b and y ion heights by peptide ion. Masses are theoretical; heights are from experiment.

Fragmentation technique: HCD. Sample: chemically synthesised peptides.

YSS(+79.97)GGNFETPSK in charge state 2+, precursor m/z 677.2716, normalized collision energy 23
1190.473=130 [y11]; 1103.441=430 [y10];
1023.346=170 [b9]; 936.442=330 [y9];
922.298=120 [b8]; 879.421=120 [y8];
822.399=230 [y7]; 793.255=40 [b7];
708.356=270 [y6]; 646.187=100 [b6];
595.740=140 [y11(2+)]; 561.288=270 [y5];
432.245=589 [y4]; 418.101=170 [b3];
411.703=40 [y7(2+)]; 331.198=999 [y3];
251.103=360 [b2]; 234.145=60 [y2];
147.113=100 [y1]

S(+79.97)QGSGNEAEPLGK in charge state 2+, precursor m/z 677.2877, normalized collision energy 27
1058.511=420 [y11]; 1001.490=480 [y10];
940.304=20 [b9]; 914.458=270 [y9];
857.436=140 [y8]; 743.393=130 [y7];
614.351=200 [y6]; 593.789=40 [y12(2+)];
543.314=130 [y5]; 529.759=40 [y11(2+)];
501.249=10 [y10(2+)]; 440.118=30 [b4];
414.271=999 [y4]; 353.086=40 [b3];
317.218=30 [y3]; 296.064=90 [b2];
204.134=230 [y2]; 147.113=40 [y1]

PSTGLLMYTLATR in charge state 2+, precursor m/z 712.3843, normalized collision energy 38
1326.709=380 [y12]; 1239.677=330 [y11];
1138.629=400 [y10]; 1081.607=180 [y9];
968.523=959 [y8]; 964.481=20 [b9];
855.439=999 [y7]; 724.399=609 [y6];
569.329=70 [b6]; 561.336=230 [y5];
460.288=110 [y4]; 456.245=190 [b5];
347.204=110 [y3]; 343.161=250 [b4];
286.140=80 [b3]; 276.167=90 [y2];
185.092=260 [b2]; 175.119=410 [y1]

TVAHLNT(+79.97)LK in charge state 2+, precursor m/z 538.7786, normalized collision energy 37
876.434=310 [y7]; 805.397=130 [y6];
668.338=230 [y5]; 636.346=200 [b6];
555.254=70 [y4]; 522.303=230 [b5];
438.721=90 [y7(2+)]; 409.219=350 [b4];
403.202=120 [y6(2+)]; 260.197=310 [y2];
201.123=999 [b2]; 147.113=919 [y1]

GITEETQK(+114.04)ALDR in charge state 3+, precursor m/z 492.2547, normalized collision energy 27
1074.554=170 [y8]; 945.511=240 [y7];
844.464=140 [y6]; 716.405=340 [y5];
652.826=999 [y10(2+)]; 602.302=120 [y9(2+)];
537.781=200 [y8(2+)]; 474.267=609 [y4];
422.735=40 [y6(2+)]; 403.230=310 [y3];
358.706=120 [y5(2+)]; 290.146=200 [y2];
175.119=200 [y1]; 171.113=290 [b2]

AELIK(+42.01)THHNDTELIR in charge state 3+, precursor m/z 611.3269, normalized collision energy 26
1235.613=20 [y10]; 1134.565=20 [y9];
997.506=70 [y8]; 880.968=80 [y14(2+)];
860.447=60 [y7]; 816.447=999 [y13(2+)];
772.889=10 [b13(2+)]; 759.905=759 [y12(2+)];
746.404=30 [y6]; 703.363=769 [y11(2+)];
631.377=60 [y5]; 618.310=210 [y10(2+)];
601.302=30 [b10(2+)]; 567.786=110 [y9(2+)];
543.788=10 [b9(2+)]; 499.257=70 [y8(2+)];
427.255=20 [b4]; 401.287=20 [y3];
314.171=180 [b3]; 201.087=330 [b2];
175.119=20 [y1]

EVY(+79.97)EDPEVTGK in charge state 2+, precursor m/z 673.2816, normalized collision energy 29
1117.445=360 [y9]; 1041.381=240 [b8];
942.313=30 [b7]; 874.415=210 [y8];
813.270=40 [b6]; 745.373=360 [y7];
716.217=30 [b5]; 630.346=999 [y6];
608.760=80 [y10(2+)]; 533.293=30 [y5];
472.148=30 [b3]; 404.250=170 [y4];
305.182=739 [y3]; 229.118=80 [b2];
204.134=260 [y2]; 147.113=190 [y1]

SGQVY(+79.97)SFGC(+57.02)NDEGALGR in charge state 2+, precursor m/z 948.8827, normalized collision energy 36
1525.578=240 [y13]; 1282.548=759 [y12];
1195.516=460 [y11]; 1048.448=999 [y10];
991.426=240 [y9]; 831.396=200 [y8];
717.353=160 [y7]; 615.217=60 [b5];
602.326=579 [y6]; 473.283=460 [y5];
416.262=120 [y4]; 372.188=190 [b4];
345.224=230 [y3]; 273.119=879 [b3];
232.140=330 [y2]; 175.119=150 [y1];
145.061=190 [b2]

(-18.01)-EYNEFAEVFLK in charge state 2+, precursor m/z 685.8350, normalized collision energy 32
1096.567=50 [y9]; 982.524=160 [y8];
853.482=849 [y7]; 736.294=110 [b6];
706.413=999 [y6]; 665.257=160 [b5];
635.376=340 [y5]; 518.188=609 [b4];
506.334=340 [y4]; 407.265=589 [y3];
389.146=949 [b3]; 275.103=340 [b2];
260.197=370 [y2]; 147.113=330 [y1]

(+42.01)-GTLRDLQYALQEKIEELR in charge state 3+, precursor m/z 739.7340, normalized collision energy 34
1430.727=60 [b12]; 1391.753=40 [y11];
1301.685=80 [b11]; 1228.690=90 [y10];
1173.626=320 [b10]; 1157.652=250 [y9];
1060.542=589 [b9]; 1044.568=460 [y8];
989.505=340 [b8]; 965.499=70 [b16(2+)];
916.510=509 [y7]; 900.978=30 [b15(2+)];
836.457=80 [b14(2+)]; 826.442=999 [b7];
816.951=40 [y13(2+)]; 787.467=450 [y6];
698.383=230 [b6]; 696.380=60 [y11(2+)];
659.372=559 [y5]; 614.848=60 [y10(2+)];
587.317=30 [b10(2+)]; 585.299=120 [b5];
579.330=130 [y9(2+)]; 546.288=340 [y4];
530.775=120 [b9(2+)]; 522.788=70 [y8(2+)];
495.256=280 [b8(2+)]; 470.272=30 [b4];
458.759=60 [y7(2+)]; 417.246=150 [y3];
413.725=190 [b7(2+)]; 394.237=120 [y6(2+)];
349.695=40 [b6(2+)]; 330.190=20 [y5(2+)];
314.171=20 [b3]; 288.203=579 [y2];
201.087=20 [b2]; 175.119=200 [y1]

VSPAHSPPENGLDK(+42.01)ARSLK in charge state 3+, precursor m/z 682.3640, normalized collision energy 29
1466.796=37 [y13]; 1369.743=25 [y12];
1143.648=37 [y10]; 1073.501=75 [b11];
973.508=37 [y18(2+)]; 929.992=412 [y17(2+)];
893.448=25 [b17(2+)]; 881.466=150 [y16(2+)];
859.500=175 [y7]; 845.947=325 [y15(2+)];
777.418=650 [y14(2+)]; 744.473=75 [y6];
733.902=999 [y13(2+)]; 685.375=87 [y12(2+)];
579.289=137 [b6]; 574.367=37 [y5];
572.328=112 [y10(2+)]; 515.306=112 [y9(2+)];
492.257=75 [b5]; 486.795=25 [y8(2+)];
372.740=50 [y6(2+)]; 187.108=112 [b2];
147.113=112 [y1]

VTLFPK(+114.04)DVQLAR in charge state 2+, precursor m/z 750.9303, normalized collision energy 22
1326.742=20 [b11]; 1300.737=30 [y10];
1255.704=10 [b10]; 1187.653=170 [y9];
1142.620=10 [b9]; 1040.585=959 [y8];
1014.562=20 [b8]; 943.532=30 [y7];
915.493=10 [b7]; 800.466=20 [b6];
701.394=130 [y6]; 650.872=280 [y10(2+)];
594.330=879 [y9(2+)]; 586.367=40 [y5];
520.796=999 [y8(2+)]; 487.299=30 [y4];
461.276=210 [b4]; 359.240=30 [y3];
314.207=110 [b3]; 246.156=30 [y2];
201.123=50 [b2]; 175.119=30 [y1]